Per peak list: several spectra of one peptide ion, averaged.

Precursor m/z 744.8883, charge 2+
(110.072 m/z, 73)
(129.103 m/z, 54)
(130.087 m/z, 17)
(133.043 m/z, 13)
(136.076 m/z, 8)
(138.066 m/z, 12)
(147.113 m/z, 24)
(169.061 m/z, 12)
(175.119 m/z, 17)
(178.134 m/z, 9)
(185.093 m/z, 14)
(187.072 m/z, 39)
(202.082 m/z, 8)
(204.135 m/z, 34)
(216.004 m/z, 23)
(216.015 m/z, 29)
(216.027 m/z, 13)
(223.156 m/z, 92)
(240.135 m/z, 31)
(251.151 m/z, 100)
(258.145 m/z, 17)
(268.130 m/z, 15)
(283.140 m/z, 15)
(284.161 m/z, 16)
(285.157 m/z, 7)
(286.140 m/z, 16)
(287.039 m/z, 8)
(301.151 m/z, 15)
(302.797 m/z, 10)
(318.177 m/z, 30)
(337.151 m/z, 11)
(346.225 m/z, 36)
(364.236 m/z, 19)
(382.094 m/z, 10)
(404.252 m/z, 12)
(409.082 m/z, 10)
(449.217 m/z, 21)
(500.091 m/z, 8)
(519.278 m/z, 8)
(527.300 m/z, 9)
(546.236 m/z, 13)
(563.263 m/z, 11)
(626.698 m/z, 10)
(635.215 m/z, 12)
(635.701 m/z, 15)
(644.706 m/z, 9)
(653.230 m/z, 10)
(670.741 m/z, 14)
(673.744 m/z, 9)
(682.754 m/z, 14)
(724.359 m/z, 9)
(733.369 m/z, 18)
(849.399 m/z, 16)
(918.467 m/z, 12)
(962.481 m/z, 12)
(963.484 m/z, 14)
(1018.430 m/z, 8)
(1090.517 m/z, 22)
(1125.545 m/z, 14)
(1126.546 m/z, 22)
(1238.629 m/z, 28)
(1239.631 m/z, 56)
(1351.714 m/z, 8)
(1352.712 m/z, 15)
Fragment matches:
147.11  y1 +K
404.25  y3 +KE
519.28  y4 +D
849.40  y7 +SNE
962.48  y8 +L
1125.55  y9 +Y
1238.63  y10 +L
1351.71  y11 +L
251.15  b2 +HL
364.24  b3 +L
527.30  b4 +Y
129.10  y1-H2O
130.09  y1-NH3
258.15  y2-H2O
346.23  b3-H2O
223.16  a2
110.07  H immonium
136.08  Y immonium
963.48  y8 isotope
Assignment: HLLYLSNEDKEK
Match confidence: confident
Lower-ranked matches: -
Chemical formula: C66H105N17O22
Calculated monoisotopic mass: 1487.7620 Da
Bonds covered: 8 of 11
Order taken from the database: S6-E8, K10-E11

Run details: This sample is of Escherichia coli origin. Ions fragmented via HCD.